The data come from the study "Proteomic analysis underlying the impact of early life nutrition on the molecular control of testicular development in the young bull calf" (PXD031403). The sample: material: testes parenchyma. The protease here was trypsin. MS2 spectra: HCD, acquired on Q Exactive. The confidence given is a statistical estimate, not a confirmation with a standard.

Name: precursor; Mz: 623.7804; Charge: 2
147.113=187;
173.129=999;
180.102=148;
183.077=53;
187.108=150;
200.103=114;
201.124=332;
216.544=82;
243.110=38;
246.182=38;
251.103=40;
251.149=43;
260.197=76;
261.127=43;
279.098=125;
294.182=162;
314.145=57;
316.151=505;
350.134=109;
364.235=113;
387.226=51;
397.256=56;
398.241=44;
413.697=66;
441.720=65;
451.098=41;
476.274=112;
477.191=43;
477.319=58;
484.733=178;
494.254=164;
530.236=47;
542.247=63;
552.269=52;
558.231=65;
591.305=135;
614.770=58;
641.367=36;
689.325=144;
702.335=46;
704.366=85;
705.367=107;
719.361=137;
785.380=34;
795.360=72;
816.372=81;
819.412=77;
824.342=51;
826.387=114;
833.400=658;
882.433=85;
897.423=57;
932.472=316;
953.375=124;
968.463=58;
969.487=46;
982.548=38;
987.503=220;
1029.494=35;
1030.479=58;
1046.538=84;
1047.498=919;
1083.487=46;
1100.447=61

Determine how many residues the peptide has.
10 residues.

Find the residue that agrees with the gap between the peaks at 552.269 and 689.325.
Taking the difference yields 137.056, in agreement with histidine (H), residue mass 137.059.

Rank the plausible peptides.
YDAAHHEEFK 0.99

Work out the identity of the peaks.
147.11	y1
251.10	a2
279.10	b2
294.18	y2
350.13	b3
413.70	y6^2+
477.19	b8^2+
484.73	y8^2+
530.24	a5
542.25	y9^2+
552.27	y4
558.23	b5
614.77	precursor-H2O^2+
689.33	y5
824.34	b7
826.39	y6
897.42	y7
953.38	b8
968.46	y8
1083.49	y9
1100.45	b9

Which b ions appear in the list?
b2, b3, b5, b7, b8 and b9.

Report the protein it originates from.
Nucleobindin-1 (NUCB1, Q0P569), residues 165 to 174.